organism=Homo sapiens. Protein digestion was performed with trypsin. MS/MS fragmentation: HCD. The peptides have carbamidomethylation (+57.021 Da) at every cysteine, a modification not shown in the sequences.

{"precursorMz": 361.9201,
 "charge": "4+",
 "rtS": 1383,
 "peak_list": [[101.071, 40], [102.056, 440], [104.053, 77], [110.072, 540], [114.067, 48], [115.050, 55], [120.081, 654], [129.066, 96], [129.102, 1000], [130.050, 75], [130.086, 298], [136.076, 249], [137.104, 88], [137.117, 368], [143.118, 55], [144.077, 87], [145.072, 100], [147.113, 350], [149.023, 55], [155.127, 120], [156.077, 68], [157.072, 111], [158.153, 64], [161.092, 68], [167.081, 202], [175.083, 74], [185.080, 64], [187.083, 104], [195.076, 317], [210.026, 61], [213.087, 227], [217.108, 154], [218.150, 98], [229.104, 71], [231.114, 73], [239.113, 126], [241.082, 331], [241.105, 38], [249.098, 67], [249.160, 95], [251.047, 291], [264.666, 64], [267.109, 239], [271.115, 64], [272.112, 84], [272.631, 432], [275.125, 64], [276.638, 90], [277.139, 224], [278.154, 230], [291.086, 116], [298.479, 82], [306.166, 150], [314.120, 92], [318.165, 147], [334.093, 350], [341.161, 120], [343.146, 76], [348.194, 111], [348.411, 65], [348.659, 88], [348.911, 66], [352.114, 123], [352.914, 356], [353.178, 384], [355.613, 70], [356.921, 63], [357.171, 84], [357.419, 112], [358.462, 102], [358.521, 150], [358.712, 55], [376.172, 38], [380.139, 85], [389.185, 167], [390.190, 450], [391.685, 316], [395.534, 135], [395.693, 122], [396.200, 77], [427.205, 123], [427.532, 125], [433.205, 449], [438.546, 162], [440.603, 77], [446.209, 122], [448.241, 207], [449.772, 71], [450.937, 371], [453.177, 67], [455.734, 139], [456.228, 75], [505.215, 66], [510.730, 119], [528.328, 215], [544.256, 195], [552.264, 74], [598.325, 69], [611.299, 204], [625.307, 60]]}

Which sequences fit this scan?
EEEFKTHHEMK - 0.99

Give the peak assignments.
m/z 102.056: a1
m/z 104.053: M immonium
m/z 110.072: H immonium
m/z 120.081: F immonium
m/z 129.102: y1-18
m/z 130.086: y1-17
m/z 147.113: y1
m/z 241.082: b2-18
m/z 272.631: y4^2
m/z 278.154: y2
m/z 341.161: y5^2
m/z 353.178: y8^3
m/z 357.419: prec-18^4
m/z 376.172: int THH
m/z 389.185: y3-18
m/z 391.685: y6^2
m/z 455.734: y7^2
m/z 505.215: int THHE
m/z 510.730: b8-18^2
m/z 544.256: y4

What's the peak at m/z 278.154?
The ion observed at m/z 278.154 is y2. It represents the last 2 residues (MK), charge 1+.

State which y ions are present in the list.
y1, y2, y4, y5, y6, y7 and y8.

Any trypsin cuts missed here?
Count: 1. Location: after K5.

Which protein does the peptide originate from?
Bcl-2-associated transcription factor 1 (BCLAF1, Q9NYF8), residues 774 to 784.